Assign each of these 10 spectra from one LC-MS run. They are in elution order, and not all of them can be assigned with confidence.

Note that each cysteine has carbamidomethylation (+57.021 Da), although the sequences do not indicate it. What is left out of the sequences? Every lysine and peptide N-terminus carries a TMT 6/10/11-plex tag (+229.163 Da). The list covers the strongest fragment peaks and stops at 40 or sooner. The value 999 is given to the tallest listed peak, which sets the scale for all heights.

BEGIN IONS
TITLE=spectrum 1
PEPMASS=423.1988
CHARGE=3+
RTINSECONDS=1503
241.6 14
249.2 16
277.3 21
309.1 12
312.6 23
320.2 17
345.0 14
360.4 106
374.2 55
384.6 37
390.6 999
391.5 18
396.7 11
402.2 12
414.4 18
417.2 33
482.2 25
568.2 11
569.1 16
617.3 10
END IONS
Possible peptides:
#1 S(+79.97)CSAAGLHR: uncertain, 55%
#2 SCS(+79.97)AAGLHR: uncertain, 45%
Fragment annotation, assuming the first: 482.2 [y_4], 277.3 [y_5++ +A], 312.6 [y_6++ +A], 617.3 [b_4-H3PO4], 384.6 [b_5-H2O++], 390.6 [precursor-H3PO4+++], 417.2 [precursor-H2O+++]

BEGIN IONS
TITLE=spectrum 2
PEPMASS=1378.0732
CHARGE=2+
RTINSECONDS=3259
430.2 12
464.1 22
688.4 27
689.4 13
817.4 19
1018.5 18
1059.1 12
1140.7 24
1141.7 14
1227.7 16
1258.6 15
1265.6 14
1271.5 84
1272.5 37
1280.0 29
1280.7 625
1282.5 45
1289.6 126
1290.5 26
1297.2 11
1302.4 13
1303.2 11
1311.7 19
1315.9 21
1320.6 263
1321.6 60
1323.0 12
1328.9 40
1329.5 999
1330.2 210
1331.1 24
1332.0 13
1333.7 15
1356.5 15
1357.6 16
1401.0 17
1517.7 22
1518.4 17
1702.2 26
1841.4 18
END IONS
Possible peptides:
#1 AEEEGGS(+79.97)EEEGSDRS(+79.97)PQESK: favoured, 65%
#2 AEEEGGSEEEGS(+79.97)DRS(+79.97)PQESK: outside chance, 20%
Fragment annotation, assuming the first: 1140.7 [y_7], 688.4 [b_4], 1356.5 [b_10], 1258.6 [b_10-H3PO4], 1517.7 [b_13-H3PO4], 1329.5 [precursor-H3PO4++], 689.4 [b_4 isotope], 1357.6 [b_10 isotope]

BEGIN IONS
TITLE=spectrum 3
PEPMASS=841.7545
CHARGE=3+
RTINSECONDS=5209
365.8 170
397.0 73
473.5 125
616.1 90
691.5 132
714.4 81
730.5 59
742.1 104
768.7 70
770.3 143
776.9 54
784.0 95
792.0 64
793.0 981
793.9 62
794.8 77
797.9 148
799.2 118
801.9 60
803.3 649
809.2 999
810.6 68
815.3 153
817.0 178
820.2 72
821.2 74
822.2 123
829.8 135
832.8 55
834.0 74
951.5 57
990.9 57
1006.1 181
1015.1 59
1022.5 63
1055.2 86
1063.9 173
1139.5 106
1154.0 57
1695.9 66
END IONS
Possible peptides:
#1 S(+79.97)PTSSVATPSSTIST(+79.97)PTKR: outside chance, 20%
#2 S(+79.97)PTSSVATPSSTIS(+79.97)TPTKR: outside chance, 20%
#3 S(+79.97)PTSSVATPSS(+79.97)TISTPTKR: outside chance, 5%
#4 SPTSSVAT(+79.97)PSSTIST(+79.97)PTKR: outside chance, 5%
Fragment annotation, assuming the first: 730.5 [y_4], 365.8 [y_4++], 742.1 [y_11++], 793.0 [y_12++ +T], 1063.9 [y_18++], 397.0 [b_1 +S(+79.97)], 784.0 [y_12-H2O++], 1015.1 [y_18-H3PO4++], 1055.2 [y_18-H2O++], 770.3 [b_6-H3PO4], 1022.5 [b_8-H2O], 714.4 [b_13-H3PO4++], 797.9 [b_14-H2O++], 1695.9 [b_15-H3PO4], 809.2 [precursor-H3PO4+++]

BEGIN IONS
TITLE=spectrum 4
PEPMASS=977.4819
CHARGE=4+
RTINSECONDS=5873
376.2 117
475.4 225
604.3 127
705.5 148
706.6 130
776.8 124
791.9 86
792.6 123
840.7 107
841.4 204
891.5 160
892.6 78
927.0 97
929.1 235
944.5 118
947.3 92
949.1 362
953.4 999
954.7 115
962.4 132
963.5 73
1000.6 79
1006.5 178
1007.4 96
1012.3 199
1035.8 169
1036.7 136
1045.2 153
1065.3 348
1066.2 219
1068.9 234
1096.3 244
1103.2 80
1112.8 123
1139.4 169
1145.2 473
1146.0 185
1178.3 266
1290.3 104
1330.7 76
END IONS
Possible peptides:
#1 KAEGAGT(+79.97)EEEGT(+79.97)PKESEPQAAADATEVK: uncertain, 55%
#2 KAEGAGTEEEGT(+79.97)PKES(+79.97)EPQAAADATEVK: outside chance, 25%
#3 KAEGAGT(+79.97)EEEGTPKES(+79.97)EPQAAADATEVK: outside chance, 10%
Fragment annotation, assuming the first: 376.2 [y_1 +K], 475.4 [y_2 +V], 604.3 [y_3 +E], 705.5 [y_4 +T], 891.5 [y_6 +DA], 962.4 [y_7 +A], 1065.3 [y_16++], 1006.5 [b_22+++], 1145.2 [b_26+++], 841.4 [b_12-H3PO4++], 944.5 [y_7-H2O or a_6], 953.4 [precursor-H3PO4++++], 892.6 [y_6 isotope], 963.5 [y_7 isotope]

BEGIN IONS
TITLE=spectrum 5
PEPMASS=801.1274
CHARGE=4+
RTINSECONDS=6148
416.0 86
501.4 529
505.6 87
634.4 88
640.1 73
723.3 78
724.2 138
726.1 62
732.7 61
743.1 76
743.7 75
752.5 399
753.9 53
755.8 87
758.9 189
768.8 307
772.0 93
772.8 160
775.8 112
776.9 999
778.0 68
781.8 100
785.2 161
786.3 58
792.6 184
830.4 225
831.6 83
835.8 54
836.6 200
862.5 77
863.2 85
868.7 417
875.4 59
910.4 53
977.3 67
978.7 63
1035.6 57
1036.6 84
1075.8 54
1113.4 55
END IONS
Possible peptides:
#1 MAS(+79.97)PPPSGPPSAAHTPFHQS(+79.97)PVEEK: favoured, 70%
#2 MAS(+79.97)PPPSGPPSAAHT(+79.97)PFHQSPVEEK: outside chance, 5%
#3 MASPPPSGPPSAAHT(+79.97)PFHQS(+79.97)PVEEK: outside chance, 5%
Fragment annotation, assuming the first: 634.4 [y_3 +EEK], 830.4 [y_5 +PV], 416.0 [y_5++], 753.9 [y_10++], 868.7 [y_22+++], 977.3 [b_7], 755.8 [y_11-H3PO4++], 1035.6 [y_17-H3PO4++], 501.4 [b_3-H3PO4], 792.6 [b_6-H3PO4], 758.9 [b_20-H3PO4+++], 910.4 [b_24-H3PO4+++], 776.9 [precursor-H3PO4++++], 831.6 [y_5 isotope]

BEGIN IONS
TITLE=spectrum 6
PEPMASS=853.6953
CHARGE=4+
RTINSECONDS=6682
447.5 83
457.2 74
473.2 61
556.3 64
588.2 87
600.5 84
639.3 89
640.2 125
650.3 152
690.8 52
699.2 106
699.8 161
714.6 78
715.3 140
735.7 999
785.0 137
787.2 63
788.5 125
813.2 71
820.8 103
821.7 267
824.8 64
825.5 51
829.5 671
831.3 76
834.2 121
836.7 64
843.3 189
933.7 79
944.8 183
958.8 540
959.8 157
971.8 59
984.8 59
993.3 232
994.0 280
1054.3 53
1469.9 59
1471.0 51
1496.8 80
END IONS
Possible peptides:
#1 ENDMS(+79.97)PSNNVVPIHVPPTTENKPK: favoured, 80%
#2 ENDMSPS(+79.97)NNVVPIHVPPTTENKPK: outside chance, 10%
Fragment annotation, assuming the first: 944.8 [y_4], 735.7 [y_9++], 785.0 [y_10++ +V], 958.8 [y_13++ +PIH], 843.3 [y_19+++], 1496.8 [b_11], 971.8 [b_16-H3PO4++], 588.2 [y_6++ or b_3], 788.5 [b_5-H3PO4 or b_12-H2O++], 829.5 [precursor-H3PO4++++]

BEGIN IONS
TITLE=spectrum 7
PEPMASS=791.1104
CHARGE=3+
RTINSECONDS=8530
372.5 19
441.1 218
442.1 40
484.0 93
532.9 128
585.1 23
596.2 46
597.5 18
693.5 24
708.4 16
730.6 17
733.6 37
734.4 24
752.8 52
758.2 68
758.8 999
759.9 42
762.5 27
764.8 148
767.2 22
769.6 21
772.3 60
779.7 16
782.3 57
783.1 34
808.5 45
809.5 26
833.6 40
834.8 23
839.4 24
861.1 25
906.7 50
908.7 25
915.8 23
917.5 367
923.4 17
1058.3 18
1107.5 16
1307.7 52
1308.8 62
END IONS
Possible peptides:
#1 AAS(+79.97)PAKPSSLDLVPNLPR: probable, 90%
Formula: C97[13C]8H178N25[15N]2O32P
Order not fixed by the main ion series: A1-S3, P4-K6, P7-L10, L12-V13, P14-R18
Fragment annotation: 596.2 [y_5], 808.5 [y_7 +LV], 923.4 [y_8 +D], 1307.7 [y_12], 917.5 [y_15++ +PAK], 782.3 [b_11++], 441.1 [b_3-H3PO4], 484.0 [b_6-H3PO4++], 733.6 [b_11-H3PO4++], 758.8 [precursor-H3PO4+++], 442.1 [b_3-H3PO4 isotope], 809.5 [y_7 isotope]

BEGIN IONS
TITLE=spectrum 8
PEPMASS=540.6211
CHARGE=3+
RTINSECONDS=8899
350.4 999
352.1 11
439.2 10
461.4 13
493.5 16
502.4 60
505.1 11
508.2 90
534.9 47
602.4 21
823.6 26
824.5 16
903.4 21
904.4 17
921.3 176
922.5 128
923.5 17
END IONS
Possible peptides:
#1 YLS(+79.97)FTPPEK: favoured, 75%
#2 Y(+79.97)LSFTPPEK: outside chance, 5%
#3 YLSFT(+79.97)PPEK: outside chance, 5%
Fragment annotation, assuming the first: 602.4 [y_3 +PEK], 350.4 [y_4++ +P], 921.3 [b_5], 823.6 [b_5-H3PO4], 903.4 [b_5-H2O], 508.2 [precursor-H3PO4+++], 534.9 [precursor-H2O+++], 824.5 [b_5-H3PO4 isotope], 922.5 [b_5 isotope]

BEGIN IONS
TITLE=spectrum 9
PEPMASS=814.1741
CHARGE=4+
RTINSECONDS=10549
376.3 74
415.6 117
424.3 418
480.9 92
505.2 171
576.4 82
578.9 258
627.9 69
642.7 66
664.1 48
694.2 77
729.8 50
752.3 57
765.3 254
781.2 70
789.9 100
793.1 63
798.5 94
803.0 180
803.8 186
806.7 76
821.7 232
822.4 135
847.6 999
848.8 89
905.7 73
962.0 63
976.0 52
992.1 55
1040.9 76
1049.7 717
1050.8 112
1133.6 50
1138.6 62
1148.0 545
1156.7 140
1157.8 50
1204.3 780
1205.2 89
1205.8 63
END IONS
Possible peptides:
#1 RGSGSVDET(+79.97)LFALPAASEPVIPSSAEK: uncertain, 45%
#2 RGSGS(+79.97)VDETLFALPAASEPVIPSSAEK: outside chance, 25%
#3 RGS(+79.97)GSVDETLFALPAASEPVIPSSAEK: outside chance, 15%
Fragment annotation, assuming the first: 376.3 [y_1 +K], 505.2 [y_2 +E], 576.4 [y_3 +A], 847.6 [y_6 +PSS], 424.3 [y_6++], 480.9 [y_7++ +I], 1156.7 [y_9 +PV], 578.9 [y_9++], 806.7 [y_14++], 729.8 [b_11++], 765.3 [b_12++ +A], 822.4 [b_13++ +L], 1049.7 [b_18++], 1148.0 [b_20++ +PV], 1204.3 [b_21++ +I], 976.0 [b_17-H2O++], 789.9 [precursor-H3PO4++++], 848.8 [y_6 isotope], 1157.8 [y_9 isotope]

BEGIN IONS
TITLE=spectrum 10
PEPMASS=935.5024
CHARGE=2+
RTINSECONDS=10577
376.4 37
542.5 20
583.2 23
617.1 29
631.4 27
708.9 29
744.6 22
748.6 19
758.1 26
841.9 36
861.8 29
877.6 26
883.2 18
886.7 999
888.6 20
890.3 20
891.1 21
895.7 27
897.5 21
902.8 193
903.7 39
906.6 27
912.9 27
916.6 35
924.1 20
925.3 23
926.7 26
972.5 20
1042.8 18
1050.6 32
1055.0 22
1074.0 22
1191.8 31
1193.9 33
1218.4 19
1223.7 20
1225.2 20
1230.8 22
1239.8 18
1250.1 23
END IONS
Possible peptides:
#1 GSVS(+79.97)EDELIAAIK: uncertain, 45%
#2 GS(+79.97)VSEDELIAAIK: uncertain, 45%
Fragment annotation, assuming the first: 376.4 [y_1 +K], 631.4 [y_4 +AAI], 744.6 [y_5 +I], 1230.8 [y_9], 886.7 [precursor-H3PO4++], 926.7 [precursor-H2O++]

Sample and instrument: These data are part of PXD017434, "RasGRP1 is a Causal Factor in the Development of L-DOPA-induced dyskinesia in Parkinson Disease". Source species: Mus musculus. Sample details: material: striatum; treatment: L-DOPA; extract: phosphopeptide enrichment (Fe-NTA). Digestion: trypsin. Tandem mass spectra were obtained on Orbitrap Fusion by means of CID fragmentation. Fragment tolerance: 0.5 m/z.